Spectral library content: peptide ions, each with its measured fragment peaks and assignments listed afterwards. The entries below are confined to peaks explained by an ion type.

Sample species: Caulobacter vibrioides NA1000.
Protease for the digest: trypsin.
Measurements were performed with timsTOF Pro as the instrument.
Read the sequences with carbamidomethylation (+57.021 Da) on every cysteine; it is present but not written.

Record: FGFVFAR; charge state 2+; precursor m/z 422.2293
376.196 | 114 [y3-NH3]
393.226 | 122 [y3]
492.292 | 124 [y4]
639.361 | 295 [y5]
696.386 | 1000 [y6]
Assignment confidence: 99%

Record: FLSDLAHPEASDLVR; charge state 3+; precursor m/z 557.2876
233.166 | 122 [a2]
387.185 | 27 [int SDLA]
387.270 | 65 [y3]
443.736 | 52 [y8^2]
503.262 | 21 [y9-H2O^2]
532.259 | 26 [b10-H2O^2]
547.781 | 20 [y10^2]
604.325 | 32 [y11^2]
661.836 | 68 [y12^2]
696.346 | 19 [y13-H2O^2]
771.401 | 45 [y7-H2O]
789.410 | 47 [y7]
886.462 | 375 [y8]
1023.521 | 213 [y9]
1409.699 | 1000 [y13]
1522.789 | 206 [y14]
Assignment confidence: 99%